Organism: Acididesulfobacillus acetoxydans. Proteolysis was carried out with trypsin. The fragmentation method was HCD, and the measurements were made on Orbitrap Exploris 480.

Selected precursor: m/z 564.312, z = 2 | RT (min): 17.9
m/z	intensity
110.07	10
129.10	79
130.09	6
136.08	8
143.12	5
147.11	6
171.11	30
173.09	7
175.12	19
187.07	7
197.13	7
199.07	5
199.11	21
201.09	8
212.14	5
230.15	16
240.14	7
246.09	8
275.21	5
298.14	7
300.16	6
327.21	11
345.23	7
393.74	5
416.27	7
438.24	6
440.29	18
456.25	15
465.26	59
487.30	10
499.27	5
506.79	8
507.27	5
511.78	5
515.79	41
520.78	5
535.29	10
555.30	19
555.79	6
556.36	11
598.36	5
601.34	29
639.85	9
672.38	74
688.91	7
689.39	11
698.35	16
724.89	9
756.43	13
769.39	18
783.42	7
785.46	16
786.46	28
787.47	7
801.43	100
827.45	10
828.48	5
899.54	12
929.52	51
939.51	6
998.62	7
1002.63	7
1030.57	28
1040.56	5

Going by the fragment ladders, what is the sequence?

A neutral mass of 1126.609 Da follows from the precursor at m/z 564.312 with charge 2+.

y series, read from the C-terminus, starting from water plus a proton (19.018):
y1 175.12: +156.10 = R
y3 345.23: +170.11 = a mass that would fit A + V, or G + L/I
y4 416.27: +71.04 = A
y5 487.30: +71.03 = A
y6 601.34: +114.04 = N
y7 672.38: +71.04 = A
y8 801.43: +129.05 = E
y9 929.52: +128.09 = K
y10 1030.57: +101.05 = T
From: last y ion; to: whole peptide (MH+); difference: 97.05 = P

b series, read from the N-terminus, beginning at a proton (1.007):
b2 199.11: +198.10 = a mass that would fit P + T
b3 327.21: +128.10 = K
b4 456.25: +129.04 = E

Together the steps give PTKEANAA<gap 170.11>R, with each open stretch written as its mass.

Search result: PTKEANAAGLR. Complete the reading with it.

170.11 = GL (calculated 170.106)
Its calculated mass is 1126.609 Da, and the precursor gives 1126.609.

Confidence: 99%
Peak assignments: 171.11 a2, 173.09 internal-EA-CO, 175.12 y1, 199.11 b2, 201.09 internal-EA, 212.14 internal-TK-H2O, 230.15 internal-TK, 327.21 b3, 345.23 y3, 416.27 y4, 438.24 b4-H2O, 456.25 b4, 465.26 y9++, 487.30 y5, 506.79 y10-H2O++, 507.27 y10-NH3++, 515.79 y10++, 555.30 precursor-H2O++, 601.34 y6, 672.38 y7, 783.42 y8-H2O, 801.43 y8, 929.52 y9, 1030.57 y10